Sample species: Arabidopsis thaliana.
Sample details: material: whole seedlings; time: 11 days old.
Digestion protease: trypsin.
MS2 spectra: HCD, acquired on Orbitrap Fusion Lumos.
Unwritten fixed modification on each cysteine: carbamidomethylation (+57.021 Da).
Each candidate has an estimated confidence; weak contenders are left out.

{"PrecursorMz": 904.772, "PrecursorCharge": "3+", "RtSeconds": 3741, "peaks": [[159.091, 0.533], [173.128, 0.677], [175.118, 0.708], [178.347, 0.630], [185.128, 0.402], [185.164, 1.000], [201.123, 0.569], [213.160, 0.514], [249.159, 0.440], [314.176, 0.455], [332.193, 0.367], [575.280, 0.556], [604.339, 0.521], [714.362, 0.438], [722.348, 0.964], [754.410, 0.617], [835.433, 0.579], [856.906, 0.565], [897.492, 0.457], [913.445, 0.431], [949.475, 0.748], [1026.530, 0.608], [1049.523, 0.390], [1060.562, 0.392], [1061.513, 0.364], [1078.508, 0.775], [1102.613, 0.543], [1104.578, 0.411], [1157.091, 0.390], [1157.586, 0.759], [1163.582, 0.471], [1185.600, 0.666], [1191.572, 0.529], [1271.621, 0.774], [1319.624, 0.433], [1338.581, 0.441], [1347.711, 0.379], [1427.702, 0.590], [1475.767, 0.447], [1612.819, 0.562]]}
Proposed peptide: LYVGNLSWGVDDMALENLFNEQGK (confidence 0.90)
Theoretical neutral mass: 2711.2901 Da; Cleavages seen: 7 of 23; Order not shown by the fragments: L1-D12, M13-L15, N20-E21, Q22-K24
Labelled peaks: y6 722.35; y9 1078.51; y8 949.48; y7 835.43; y5 575.28; imm. W 159.09; a2 249.16; b12 1319.62; y3 332.19